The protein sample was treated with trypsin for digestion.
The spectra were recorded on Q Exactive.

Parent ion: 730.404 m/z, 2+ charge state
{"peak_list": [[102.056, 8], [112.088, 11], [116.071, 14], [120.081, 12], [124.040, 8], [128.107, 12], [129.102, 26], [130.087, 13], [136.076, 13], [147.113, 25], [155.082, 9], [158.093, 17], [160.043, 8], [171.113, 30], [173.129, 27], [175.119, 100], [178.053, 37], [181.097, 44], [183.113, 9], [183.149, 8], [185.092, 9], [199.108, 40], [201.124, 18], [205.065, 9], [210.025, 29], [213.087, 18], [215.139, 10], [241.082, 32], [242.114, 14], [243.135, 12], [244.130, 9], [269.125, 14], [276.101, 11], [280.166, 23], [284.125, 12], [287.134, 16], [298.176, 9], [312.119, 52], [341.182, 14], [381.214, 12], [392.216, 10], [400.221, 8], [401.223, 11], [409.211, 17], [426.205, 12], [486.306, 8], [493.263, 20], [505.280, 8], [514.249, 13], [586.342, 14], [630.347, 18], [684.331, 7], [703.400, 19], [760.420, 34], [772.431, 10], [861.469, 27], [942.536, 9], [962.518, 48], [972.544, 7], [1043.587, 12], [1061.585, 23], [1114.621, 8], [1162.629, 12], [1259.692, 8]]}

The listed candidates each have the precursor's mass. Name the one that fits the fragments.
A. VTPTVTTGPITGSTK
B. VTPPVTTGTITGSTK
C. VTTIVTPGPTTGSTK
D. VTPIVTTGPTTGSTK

Option A: VTPTVTTGPITGSTK. Counting the matched b and y ions gives 13 for A, 8 for B, 6 for C and 8 for D.

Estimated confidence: 99%
What each peak is: 129.102 = y1-H2O; 130.087 = y1-NH3; 147.113 = y1; 173.129 = a2; 183.113 = b2-H2O; 201.124 = b2; 280.166 = b3-H2O; 298.176 = b3; 381.214 = b4-H2O; 392.216 = y4; 493.263 = y5; 630.347 = y13++; 703.400 = y7; 760.420 = y8; 861.469 = y9; 962.518 = y10; 1061.585 = y11; 1162.629 = y12; 1259.692 = y13